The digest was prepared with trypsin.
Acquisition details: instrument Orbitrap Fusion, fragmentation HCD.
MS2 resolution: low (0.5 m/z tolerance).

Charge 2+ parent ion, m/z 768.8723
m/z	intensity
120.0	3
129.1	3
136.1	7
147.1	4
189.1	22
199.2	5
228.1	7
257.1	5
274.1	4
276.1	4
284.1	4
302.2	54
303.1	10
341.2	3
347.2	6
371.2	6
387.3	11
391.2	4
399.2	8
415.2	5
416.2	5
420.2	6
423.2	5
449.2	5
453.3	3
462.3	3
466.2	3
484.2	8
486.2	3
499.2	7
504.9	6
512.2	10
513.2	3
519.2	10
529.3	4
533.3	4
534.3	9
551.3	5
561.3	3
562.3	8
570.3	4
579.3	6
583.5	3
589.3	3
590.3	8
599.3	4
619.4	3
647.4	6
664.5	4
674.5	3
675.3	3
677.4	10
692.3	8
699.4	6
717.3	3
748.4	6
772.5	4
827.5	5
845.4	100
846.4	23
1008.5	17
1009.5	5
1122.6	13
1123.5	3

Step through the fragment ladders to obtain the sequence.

The neutral mass is 1535.730 Da for the 2+ precursor at m/z 768.8723.

y ladder, read from the C-terminal end, beginning with water plus a proton (19.018):
y1 147.1: +128.1 = K/Q
y2 276.1: +129.0 = E
y3 347.2: +71.1 = A
y4 462.3: +115.1 = D
y5 519.2: +56.9 = G
y6 590.3: +71.1 = A
y7 677.4: +87.1 = S
y8 748.4: +71.0 = A
y9 845.4: +97.0 = P
y10 1008.5: +163.1 = Y
y11 1122.6: +114.1 = N
End of the y ladder to MH+: 414.1 = an unresolved gap

b ladder, read from the N-terminal end, beginning with a proton (1.007):
b2 189.1: +188.1 = a gap (could be G + M, or S + T, in either order)
b3 302.2: +113.1 = L/I
b4 415.2: +113.0 = L/I
b5 529.3: +114.1 = N
b6 692.3: +163.0 = Y

These steps get as far as [188.1]LLNYPASAGDAE(K/Q), leaving the gaps open. L = Leu or Ile.

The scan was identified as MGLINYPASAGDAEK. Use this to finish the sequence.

MG accounts for the 188.1 gap (calc. 188.062).
Peptide mass: 1535.729 Da (calculated).

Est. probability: 99%
Marked peaks: {"129.1": "y(1)-18", "136.1": "imm Y", "147.1": "y(1)", "189.1": "b(2)", "274.1": "a(3)", "276.1": "y(2)", "284.1": "b(3)-18", "302.2": "b(3)", "347.2": "y(3)", "387.3": "a(4)", "415.2": "b(4)", "423.2": "y(9)^2", "462.3": "y(4)", "504.9": "y(10)^2", "512.2": "b(5)-17", "513.2": "b(5)-17+i", "519.2": "y(5)", "529.3": "b(5)", "590.3": "y(6)", "674.5": "b(6)-18", "675.3": "b(6)-17", "677.4": "y(7)", "692.3": "b(6)", "748.4": "y(8)", "845.4": "y(9)", "846.4": "y(9)+i", "1008.5": "y(10)", "1009.5": "y(10)+i", "1122.6": "y(11)", "1123.5": "y(11)+i"}